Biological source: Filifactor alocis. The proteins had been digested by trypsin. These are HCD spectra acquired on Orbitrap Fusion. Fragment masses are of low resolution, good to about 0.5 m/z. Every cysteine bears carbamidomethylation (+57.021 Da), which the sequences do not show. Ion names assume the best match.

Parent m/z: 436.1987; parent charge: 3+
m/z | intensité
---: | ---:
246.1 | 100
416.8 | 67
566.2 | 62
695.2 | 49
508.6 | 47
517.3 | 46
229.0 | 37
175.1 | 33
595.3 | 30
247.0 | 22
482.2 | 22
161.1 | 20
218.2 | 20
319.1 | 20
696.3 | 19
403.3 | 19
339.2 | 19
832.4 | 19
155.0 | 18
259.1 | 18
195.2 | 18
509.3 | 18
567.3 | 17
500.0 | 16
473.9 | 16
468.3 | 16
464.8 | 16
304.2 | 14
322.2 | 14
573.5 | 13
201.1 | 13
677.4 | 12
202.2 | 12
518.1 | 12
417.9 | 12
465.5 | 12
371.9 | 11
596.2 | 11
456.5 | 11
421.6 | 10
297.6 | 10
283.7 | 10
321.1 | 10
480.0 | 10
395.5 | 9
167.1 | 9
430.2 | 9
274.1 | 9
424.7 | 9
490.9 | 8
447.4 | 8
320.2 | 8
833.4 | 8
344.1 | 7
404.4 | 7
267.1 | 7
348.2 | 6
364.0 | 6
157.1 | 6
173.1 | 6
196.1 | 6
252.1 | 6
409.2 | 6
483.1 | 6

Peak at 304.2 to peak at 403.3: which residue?
Spacing 99.1 -> valine (V), residue mass 99.1.

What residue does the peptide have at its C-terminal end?
Arginine, R.

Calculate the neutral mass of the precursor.
With 1.00728 as the proton mass, (m/z − 1.00728) × 3 = 1305.574 Da.

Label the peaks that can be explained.
175.1 = y1, 304.2 = y2, 403.3 = y3, 566.2 = y4, 283.7 = y4²⁺, 695.2 = y5, 348.2 = y5²⁺, 832.4 = y6, 416.8 = y6²⁺, 473.9 = y7²⁺, 517.3 = y8²⁺, 274.1 = b2, 157.1 = y1-H2O, 246.1 = a2, 430.2 = parent-H2O³⁺, 404.4 = y3+i, 567.3 = y4+i, 696.3 = y5+i, 833.4 = y6+i

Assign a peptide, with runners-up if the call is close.
CISNHEYVER, confident

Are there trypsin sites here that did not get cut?
None present.

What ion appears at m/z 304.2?
The peak at m/z 304.2 comes from y2, that is, the last 2 residues (ER), charge 1+.

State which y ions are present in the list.
y1, y2, y3, y4, y5, y6, y7 and y8.

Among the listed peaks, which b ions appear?
b2.